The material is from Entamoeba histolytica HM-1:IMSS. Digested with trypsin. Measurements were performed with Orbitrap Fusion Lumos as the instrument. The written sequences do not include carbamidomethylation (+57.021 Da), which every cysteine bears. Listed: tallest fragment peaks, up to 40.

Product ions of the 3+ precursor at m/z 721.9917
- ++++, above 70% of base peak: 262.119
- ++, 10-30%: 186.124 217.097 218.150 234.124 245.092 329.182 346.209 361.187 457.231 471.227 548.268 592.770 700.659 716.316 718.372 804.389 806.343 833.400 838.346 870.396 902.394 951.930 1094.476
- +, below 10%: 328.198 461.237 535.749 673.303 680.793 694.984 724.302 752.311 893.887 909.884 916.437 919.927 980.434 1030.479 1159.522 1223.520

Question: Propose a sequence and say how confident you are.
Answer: FNVKDEAHENM[+15.9949]DGLSDQAK [99%]

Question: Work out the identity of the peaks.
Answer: 262.119 [b2]; 902.394 [y16++]; 718.372 [y7]; 700.659 [p-CH4SO+++]; 218.150 [y2]; 548.268 [y5]; 870.396 [y16-CH4SO++]; 716.316 [y13++]; 833.400 [y8]; 245.092 [b2-NH3]; 346.209 [y3]; 838.346 [y15++]; 329.182 [y3-NH3]; 1094.476 [y10]; 471.227 [b8++]; 592.770 [b10++]; 804.389 [b7]; 951.930 [y17++]; 806.343 [y15-CH4SO++]; 361.187 [b3]; 234.124 [a2]; 752.311 [b13++]; 919.927 [y17-CH4SO++]; 535.749 [b9++]; 1223.520 [y11]; 1159.522 [y11-CH4SO]; 1030.479 [y10-CH4SO]; 328.198 [y3-H2O]; 461.237 [y4]; 916.437 [y9-CH4SO]; 893.887 [y16-NH3++]; 909.884 [b16++]; 680.793 [y12++]; 980.434 [y9]

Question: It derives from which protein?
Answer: Uncharacterized protein (EHI_083620, C4M946), residues 1436 to 1454.

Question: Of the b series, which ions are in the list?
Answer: b2, b3, b7, b8, b9, b10, b13 and b16.

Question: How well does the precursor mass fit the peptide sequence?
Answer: With a calculated m/z of 721.9919, the error comes to -0.3 ppm.

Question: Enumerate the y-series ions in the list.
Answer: y2, y3, y4, y5, y7, y8, y9, y10, y11, y12, y13, y15, y16 and y17.